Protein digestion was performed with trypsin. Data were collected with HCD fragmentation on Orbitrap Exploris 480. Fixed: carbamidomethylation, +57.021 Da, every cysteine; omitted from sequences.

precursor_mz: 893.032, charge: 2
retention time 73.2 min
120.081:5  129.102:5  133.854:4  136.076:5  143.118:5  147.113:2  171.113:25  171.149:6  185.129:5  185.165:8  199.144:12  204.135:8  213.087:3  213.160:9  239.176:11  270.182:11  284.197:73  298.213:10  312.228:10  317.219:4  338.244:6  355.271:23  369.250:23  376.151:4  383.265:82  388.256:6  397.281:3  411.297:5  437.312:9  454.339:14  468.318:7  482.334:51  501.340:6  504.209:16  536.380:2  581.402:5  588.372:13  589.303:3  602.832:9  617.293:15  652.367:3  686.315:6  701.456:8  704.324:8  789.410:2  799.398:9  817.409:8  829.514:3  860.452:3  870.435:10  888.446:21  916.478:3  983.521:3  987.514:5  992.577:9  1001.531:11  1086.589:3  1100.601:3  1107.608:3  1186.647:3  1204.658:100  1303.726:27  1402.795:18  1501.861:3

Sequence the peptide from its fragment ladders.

The precursor m/z of 893.032 at charge 2+ translates to a neutral mass of 1784.049 Da.

y-ion series, C-terminus onward, starting at 19.018 (water plus a proton):
y1 147.113: +128.095 = K
y2 204.135: +57.022 = G
y3 317.219: +113.084 = L/I
y4 388.256: +71.037 = A
y5 501.340: +113.084 = L/I
y6 588.372: +87.032 = S
y7 701.456: +113.084 = L/I
y8 829.514: +128.058 = Q
y9 992.577: +163.063 = Y
y10 1107.608: +115.031 = D
y11 1204.658: +97.050 = P
y12 1303.726: +99.068 = V
y13 1402.795: +99.069 = V
y14 1501.861: +99.066 = V
Step from the final y ion to the whole peptide (MH+): 283.20 = unidentified residues

The b series goes from the N-terminus, and its starting value is a proton (1.007):
b2 171.113: +170.106 = possibly A + V, or G + L/I
b3 284.197: +113.084 = L/I
b4 383.265: +99.068 = V
b5 482.334: +99.069 = V
b6 581.402: +99.068 = V

From these steps alone: [gap 170.106]LVVVPDYQLSLALGK. L is written for L/I.

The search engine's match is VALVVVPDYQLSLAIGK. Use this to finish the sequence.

The gap of 170.106 is VA, calculated 170.106.
Whole peptide: calculated 1784.045 Da, measured 1784.049.

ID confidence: 0.99
Annotation: y(1)-H2O (129.102); imm Y (136.076); a(2) (143.118); y(1) (147.113); b(2) (171.113); int VV-CO (171.149); int AL (185.129); int LV-CO (185.165); int VV (199.144); y(2) (204.135); int PD (213.087); int LV (213.160); b(3) (284.197); int VVV (298.213); int LVV (312.228); y(3) (317.219); a(4) (355.271); int PDY (376.151); b(4) (383.265); y(4) (388.256); int LVVV (411.297); a(5) (454.339); b(5) (482.334); y(5) (501.340); int PDYQ (504.209); b(6) (581.402); y(6) (588.372); y(11)(2+) (602.832); int PDYQL (617.293); y(12)(2+) (652.367); y(7) (701.456); int PDYQLS (704.324); y(8) (829.514); y(9) (992.577); y(10) (1107.608); y(11)-H2O (1186.647); y(11) (1204.658); y(12) (1303.726); y(13) (1402.795); y(14) (1501.861)